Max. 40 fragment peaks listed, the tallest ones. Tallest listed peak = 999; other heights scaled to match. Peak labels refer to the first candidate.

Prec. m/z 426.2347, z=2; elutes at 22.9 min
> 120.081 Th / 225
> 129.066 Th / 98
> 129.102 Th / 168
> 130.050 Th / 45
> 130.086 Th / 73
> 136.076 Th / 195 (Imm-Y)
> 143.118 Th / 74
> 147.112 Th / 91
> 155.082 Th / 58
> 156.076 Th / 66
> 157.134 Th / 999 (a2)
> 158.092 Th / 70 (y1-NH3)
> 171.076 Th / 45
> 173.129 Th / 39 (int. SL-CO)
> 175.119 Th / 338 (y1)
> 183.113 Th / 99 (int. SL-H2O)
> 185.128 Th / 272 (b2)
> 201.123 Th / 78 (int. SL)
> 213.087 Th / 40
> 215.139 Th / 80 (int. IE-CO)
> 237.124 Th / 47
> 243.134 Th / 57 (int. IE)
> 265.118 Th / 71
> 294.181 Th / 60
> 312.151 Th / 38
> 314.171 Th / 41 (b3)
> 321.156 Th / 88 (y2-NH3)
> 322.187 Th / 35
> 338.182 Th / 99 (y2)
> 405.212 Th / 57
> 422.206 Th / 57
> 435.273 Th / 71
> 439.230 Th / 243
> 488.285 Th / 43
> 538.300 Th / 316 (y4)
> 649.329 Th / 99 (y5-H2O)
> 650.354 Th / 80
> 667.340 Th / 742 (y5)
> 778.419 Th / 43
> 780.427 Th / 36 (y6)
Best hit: AIESLYR
Match probability: 0.50
Close rivals: ALESLYR (0.50)
I/L variants: identical fragment masses.
Neutral mass: 850.455 Da

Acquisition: The sample originates from Mus musculus. The study examines how loss of complex I subunit NDUFS4, in a mouse model of Leigh syndrome, affects complex I structure, assembly and function. This dataset gives label-free relative quantification of proteins in kidney mitochondrial membranes from wild-type and ndufs4 knockout littermates, with repeated injections of one sample per genotype. Experimental condition: material: kidney mitochondrial membranes; genotype: wild type; health: healthy; time: age 4-5 weeks. Proteins were proteolysed with trypsin. These are HCD spectra acquired on Q Exactive HF.